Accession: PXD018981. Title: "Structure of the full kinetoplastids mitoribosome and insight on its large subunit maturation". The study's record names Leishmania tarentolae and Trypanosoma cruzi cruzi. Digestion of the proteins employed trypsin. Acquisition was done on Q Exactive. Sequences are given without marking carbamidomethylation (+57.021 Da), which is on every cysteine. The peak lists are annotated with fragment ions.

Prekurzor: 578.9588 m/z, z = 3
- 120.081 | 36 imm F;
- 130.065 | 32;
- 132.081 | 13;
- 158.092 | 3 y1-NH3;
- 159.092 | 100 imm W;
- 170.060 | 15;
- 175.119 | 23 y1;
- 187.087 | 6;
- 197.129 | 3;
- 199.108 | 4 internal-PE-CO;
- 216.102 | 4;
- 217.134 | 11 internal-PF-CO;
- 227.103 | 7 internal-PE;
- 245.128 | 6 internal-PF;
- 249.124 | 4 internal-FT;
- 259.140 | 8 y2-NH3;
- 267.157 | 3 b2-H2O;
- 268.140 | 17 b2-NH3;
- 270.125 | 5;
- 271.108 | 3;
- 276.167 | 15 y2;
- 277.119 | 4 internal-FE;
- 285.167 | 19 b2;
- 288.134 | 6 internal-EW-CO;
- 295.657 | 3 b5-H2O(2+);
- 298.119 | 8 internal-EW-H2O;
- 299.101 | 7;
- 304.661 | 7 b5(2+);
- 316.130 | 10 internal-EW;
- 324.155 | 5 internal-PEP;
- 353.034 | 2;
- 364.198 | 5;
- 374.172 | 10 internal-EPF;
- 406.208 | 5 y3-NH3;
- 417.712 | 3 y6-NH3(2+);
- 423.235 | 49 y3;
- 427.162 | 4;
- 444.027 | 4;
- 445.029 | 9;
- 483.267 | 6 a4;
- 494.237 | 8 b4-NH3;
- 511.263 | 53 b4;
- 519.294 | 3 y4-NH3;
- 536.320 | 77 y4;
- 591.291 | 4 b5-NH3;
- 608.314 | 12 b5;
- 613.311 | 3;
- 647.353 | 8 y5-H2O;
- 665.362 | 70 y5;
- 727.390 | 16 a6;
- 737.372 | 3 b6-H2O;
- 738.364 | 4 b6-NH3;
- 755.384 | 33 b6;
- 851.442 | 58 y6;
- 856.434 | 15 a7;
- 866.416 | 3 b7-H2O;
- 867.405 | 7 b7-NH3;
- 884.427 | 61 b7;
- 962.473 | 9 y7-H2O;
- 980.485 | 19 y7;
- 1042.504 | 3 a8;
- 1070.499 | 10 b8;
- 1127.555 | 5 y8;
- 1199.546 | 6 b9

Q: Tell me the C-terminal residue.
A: R, that is, arginine.

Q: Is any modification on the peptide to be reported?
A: No, there is none to report.

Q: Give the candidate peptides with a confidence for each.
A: QRPEPFEWELFTR (99%)